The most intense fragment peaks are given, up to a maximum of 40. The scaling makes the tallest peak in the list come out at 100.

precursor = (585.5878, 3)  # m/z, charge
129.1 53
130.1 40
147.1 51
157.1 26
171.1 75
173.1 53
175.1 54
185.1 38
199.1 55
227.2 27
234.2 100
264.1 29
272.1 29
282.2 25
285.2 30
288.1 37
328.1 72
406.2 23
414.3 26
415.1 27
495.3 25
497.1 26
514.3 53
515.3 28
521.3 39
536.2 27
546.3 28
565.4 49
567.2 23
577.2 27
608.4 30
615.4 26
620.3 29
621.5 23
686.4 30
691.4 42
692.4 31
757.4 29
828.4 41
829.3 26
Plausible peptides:
  S(ph)EESLTSLHAVDGDSK [95%]
Chemical formula: C68H112N19O33P; Theoretical neutral mass: 1753.7408 Da; Intensity explained: 42%; Bond coverage: 9 of 15; Taxon: Mus musculus; Precursor neutral mass: 1753.742 Da
Ions assigned:
y1-H2O	129.1
y1	147.1
y3++	175.1
b2-H3PO4	199.1
y2	234.2
b3-H3PO4	328.1
y4	406.2
y5	521.3
y11++	565.4
y6	620.3
y7	691.4
y8	828.4
y8 13C	829.3

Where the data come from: Species: Mus musculus. The instrument in this experiment was Orbitrap Fusion Lumos. Fragments were measured at unit resolution, so match them within 0.5 m/z.